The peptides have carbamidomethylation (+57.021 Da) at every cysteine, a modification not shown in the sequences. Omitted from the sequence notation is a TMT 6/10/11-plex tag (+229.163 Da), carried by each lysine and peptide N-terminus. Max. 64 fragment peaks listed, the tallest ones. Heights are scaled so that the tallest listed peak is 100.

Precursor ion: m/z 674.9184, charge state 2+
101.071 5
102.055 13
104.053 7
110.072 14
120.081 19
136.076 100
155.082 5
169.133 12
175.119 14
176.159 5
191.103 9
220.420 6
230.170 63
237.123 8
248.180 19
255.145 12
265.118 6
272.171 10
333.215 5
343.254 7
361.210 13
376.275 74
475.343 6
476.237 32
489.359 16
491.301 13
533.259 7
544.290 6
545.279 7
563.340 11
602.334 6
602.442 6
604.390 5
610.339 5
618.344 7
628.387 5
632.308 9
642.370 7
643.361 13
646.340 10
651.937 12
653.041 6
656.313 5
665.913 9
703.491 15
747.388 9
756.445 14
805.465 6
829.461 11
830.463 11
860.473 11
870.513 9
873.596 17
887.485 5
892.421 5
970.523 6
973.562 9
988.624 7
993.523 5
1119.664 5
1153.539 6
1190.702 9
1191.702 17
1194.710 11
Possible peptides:
1) MDGITLIK | 99%
Modified residues: only the fixed ones
Molecular formula: C55[13C]8H111N11[15N]2O16S
Calculated mass: 1347.8202 Da
Matched intensity: 39%
Bonds covered: 7 of 7
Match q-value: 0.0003
Species: Oceanidesulfovibrio marinus
Order not shown by the fragments: none
Peaks accounted for:
101.071 5 n/a
102.055 13 n/a
104.053 7 imm(M)
110.072 14 n/a
120.081 19 n/a
136.076 100 n/a
155.082 5 n/a
169.133 12 n/a
175.119 14 n/a
176.159 5 n/a
191.103 9 n/a
220.420 6 n/a
230.170 63 cleaved tag
237.123 8 n/a
248.180 19 n/a
255.145 12 n/a
265.118 6 n/a
272.171 10 n/a
333.215 5 a1
343.254 7 n/a
361.210 13 b1
376.275 74 y1
475.343 6 n/a
476.237 32 b2
489.359 16 y2
491.301 13 n/a
533.259 7 b3
544.290 6 n/a
545.279 7 n/a
563.340 11 n/a
602.334 6 n/a
602.442 6 y3
604.390 5 n/a
610.339 5 n/a
618.344 7 a4
628.387 5 n/a
632.308 9 n/a
642.370 7 n/a
643.361 13 n/a
646.340 10 b4
651.937 12 n/a
653.041 6 n/a
656.313 5 n/a
665.913 9 parent-H2O++
703.491 15 y4
747.388 9 b5
756.445 14 n/a
805.465 6 n/a
829.461 11 n/a
830.463 11 n/a
860.473 11 b6
870.513 9 n/a
873.596 17 y6
887.485 5 n/a
892.421 5 n/a
970.523 6 n/a
973.562 9 b7
988.624 7 y7
993.523 5 n/a
1119.664 5 n/a
1153.539 6 n/a
1190.702 9 n/a
1191.702 17 n/a
1194.710 11 n/a

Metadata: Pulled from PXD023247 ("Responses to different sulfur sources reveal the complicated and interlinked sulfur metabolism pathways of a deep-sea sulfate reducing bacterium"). Sampled organism(s): Oceanidesulfovibrio marinus. The peptides result from digestion with trypsin. Peptides were fragmented with HCD and the spectra were recorded on Q Exactive Plus.